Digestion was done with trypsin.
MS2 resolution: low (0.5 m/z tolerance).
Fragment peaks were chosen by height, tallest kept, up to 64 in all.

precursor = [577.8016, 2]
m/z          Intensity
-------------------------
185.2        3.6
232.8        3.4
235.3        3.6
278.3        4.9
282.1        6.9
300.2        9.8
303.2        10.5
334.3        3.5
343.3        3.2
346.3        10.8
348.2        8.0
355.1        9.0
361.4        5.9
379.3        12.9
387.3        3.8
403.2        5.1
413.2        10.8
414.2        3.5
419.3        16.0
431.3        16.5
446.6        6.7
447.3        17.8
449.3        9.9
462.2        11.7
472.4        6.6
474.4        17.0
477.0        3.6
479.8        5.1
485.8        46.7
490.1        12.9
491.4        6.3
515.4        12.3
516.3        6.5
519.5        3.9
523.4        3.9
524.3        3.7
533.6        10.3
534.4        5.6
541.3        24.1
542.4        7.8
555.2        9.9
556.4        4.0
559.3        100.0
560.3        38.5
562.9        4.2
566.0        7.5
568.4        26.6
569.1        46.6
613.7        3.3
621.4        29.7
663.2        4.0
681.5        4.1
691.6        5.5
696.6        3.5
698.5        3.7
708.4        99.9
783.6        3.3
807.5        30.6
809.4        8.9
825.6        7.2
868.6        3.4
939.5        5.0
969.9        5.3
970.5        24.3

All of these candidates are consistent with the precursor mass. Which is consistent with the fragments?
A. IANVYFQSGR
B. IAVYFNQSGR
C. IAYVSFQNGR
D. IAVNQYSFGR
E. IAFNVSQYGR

Answer: C

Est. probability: 99%
Explained peaks:
m/z 185.2: b2
m/z 346.3: y3
m/z 348.2: b3
m/z 355.1: y6^2
m/z 419.3: a4
m/z 447.3: b4
m/z 474.4: y4
m/z 485.8: y8^2
m/z 534.4: b5
m/z 569.1: precursor-H2O^2
m/z 621.4: y5
m/z 681.5: b6
m/z 708.4: y6
m/z 807.5: y7
m/z 809.4: b7
m/z 970.5: y8